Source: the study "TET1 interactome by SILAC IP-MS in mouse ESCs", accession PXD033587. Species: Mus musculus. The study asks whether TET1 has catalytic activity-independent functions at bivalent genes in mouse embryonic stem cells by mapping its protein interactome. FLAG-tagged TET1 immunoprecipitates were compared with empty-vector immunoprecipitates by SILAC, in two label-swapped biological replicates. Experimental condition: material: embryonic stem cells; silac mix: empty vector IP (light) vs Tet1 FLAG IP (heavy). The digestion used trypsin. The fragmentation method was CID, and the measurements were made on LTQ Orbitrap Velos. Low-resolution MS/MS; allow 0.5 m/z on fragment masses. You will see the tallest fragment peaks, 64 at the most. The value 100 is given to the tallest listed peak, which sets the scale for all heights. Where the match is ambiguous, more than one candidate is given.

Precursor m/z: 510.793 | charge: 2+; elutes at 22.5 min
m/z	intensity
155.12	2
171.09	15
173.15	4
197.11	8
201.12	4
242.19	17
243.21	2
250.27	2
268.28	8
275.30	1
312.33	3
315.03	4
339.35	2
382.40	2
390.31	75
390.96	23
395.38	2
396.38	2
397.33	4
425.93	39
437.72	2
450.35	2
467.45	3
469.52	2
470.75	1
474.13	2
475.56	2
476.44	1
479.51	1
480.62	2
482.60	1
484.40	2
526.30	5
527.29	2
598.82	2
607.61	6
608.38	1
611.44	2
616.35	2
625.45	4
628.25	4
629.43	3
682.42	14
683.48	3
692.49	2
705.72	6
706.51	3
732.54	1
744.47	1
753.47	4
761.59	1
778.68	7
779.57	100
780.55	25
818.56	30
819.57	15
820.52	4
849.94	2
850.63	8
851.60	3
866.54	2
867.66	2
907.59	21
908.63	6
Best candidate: IGAPGVEEIK[Label:13C(6)15N(2)] (very strong)
Formula: C39[13C]6H77N9[15N]2O15
Monoisotopic mass: 1019.5743 Da
Share of listed intensity explained: 68%
Bonds covered: 9 of 9
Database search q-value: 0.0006
Fragment matches: y1 = 155.12, b2 = 171.09, b3 = 242.19, y2 = 268.28, y7++ = 390.31, y3 = 397.33, y8++ = 425.93, a6 = 467.45, y4 = 526.30, y4 isotope = 527.29, y5 = 625.45, y6 = 682.42, y6 isotope = 683.48, b8 = 753.47, y7 = 779.57, y7 isotope = 780.55, y8 = 850.63, y8 isotope = 851.60, b9 = 866.54, b9 isotope = 867.66, y9 = 907.59, y9 isotope = 908.63